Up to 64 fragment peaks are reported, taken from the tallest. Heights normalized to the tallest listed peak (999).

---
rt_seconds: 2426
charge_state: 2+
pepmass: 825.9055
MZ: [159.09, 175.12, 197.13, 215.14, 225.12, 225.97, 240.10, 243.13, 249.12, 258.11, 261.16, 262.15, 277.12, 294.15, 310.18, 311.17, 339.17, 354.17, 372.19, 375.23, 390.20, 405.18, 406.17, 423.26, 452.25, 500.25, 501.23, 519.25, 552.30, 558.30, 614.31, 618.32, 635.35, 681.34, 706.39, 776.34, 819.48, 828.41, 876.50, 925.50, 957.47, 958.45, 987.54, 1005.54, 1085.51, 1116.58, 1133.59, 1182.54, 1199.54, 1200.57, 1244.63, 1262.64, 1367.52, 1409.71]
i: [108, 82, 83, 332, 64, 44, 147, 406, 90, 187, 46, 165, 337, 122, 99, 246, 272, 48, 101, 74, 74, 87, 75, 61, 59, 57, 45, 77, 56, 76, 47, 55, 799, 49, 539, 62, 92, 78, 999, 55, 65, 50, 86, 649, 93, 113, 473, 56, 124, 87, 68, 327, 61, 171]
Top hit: [Gln->pyro-Glu]-QNILNQEFEELYK
Match probability: 0.90
PTMs: cyclisation to pyroglutamate on the N-terminus | Calculated monoisotopic mass: 1649.7937 Da | Matched intensity: 14% | Bond coverage: 9 of 12
Annotation: 310.18: y2 | 311.17: a3 | 339.17: b3 | 423.26: y3 | 452.25: b4 | 552.30: y4 | 681.34: y5 | 828.41: y6 | 957.47: y7 | 1085.51: y8 | 1182.54: y9-NH3 | 1199.54: y9

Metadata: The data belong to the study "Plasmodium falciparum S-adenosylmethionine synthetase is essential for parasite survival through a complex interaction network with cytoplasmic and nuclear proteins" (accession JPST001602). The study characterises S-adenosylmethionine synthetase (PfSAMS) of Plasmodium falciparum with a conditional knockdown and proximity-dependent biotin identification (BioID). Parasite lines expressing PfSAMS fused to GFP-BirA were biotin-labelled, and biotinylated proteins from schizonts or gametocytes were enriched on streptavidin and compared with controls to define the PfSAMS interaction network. Peptides were generated by digestion with trypsin. Fragmentation | HCD.